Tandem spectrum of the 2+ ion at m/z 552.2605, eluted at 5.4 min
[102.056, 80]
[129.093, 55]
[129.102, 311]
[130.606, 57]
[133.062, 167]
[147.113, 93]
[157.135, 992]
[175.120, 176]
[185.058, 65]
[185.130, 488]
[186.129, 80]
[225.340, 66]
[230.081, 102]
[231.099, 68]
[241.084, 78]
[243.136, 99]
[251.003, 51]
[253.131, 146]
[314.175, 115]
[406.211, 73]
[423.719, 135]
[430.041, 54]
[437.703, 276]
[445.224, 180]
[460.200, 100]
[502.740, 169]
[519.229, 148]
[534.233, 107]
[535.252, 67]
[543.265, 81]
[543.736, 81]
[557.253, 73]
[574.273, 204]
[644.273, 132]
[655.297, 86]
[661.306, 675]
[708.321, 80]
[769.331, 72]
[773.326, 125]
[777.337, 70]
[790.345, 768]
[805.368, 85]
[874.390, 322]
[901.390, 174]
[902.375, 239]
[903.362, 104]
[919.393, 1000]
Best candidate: ALEESGRGGGGN
Conf.: 90%
Modifications: none; Formula: C42H70N16O19; Mass error: +5.6 ppm; Explained intensity: 58%; Bonds covered: 5 of 11; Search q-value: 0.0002; Protein match: Bifunctional NAD(P)H-hydrate repair enzyme (nnrE, A0A8S0Y2D9); Location: 517-528; Residues the ladder does not order: A1-L2, G6-G11
Fragment annotation: y1+ 133.062; y7+ 574.273; y8+ 661.306; y9+ 790.345; y10+ 919.393; y10++ 460.200; b2+ 185.130; b3+ 314.175; y3-NH3+ 230.081; y8-NH3+ 644.273; y9-NH3+ 773.326; y10-H2O+ 901.390; a2+ 157.135; int LE 243.136; imm. E 102.056

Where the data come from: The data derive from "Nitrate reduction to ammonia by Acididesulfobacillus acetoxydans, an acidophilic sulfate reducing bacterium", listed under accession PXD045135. The sample was taken from Acididesulfobacillus acetoxydans. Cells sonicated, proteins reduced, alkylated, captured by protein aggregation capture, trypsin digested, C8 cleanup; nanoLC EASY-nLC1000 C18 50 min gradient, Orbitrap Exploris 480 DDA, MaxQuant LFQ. Sample details: strain: DSM 29876; material: cells; medium: anoxic basal medium with glycerol and yeast extract; time: mid-exponential phase; treatment: nitrate as electron acceptor (20 mM nitrate). The sample was digested using trypsin. The peptide ions were fragmented by HCD; the mass spectrometer was Orbitrap Exploris 480.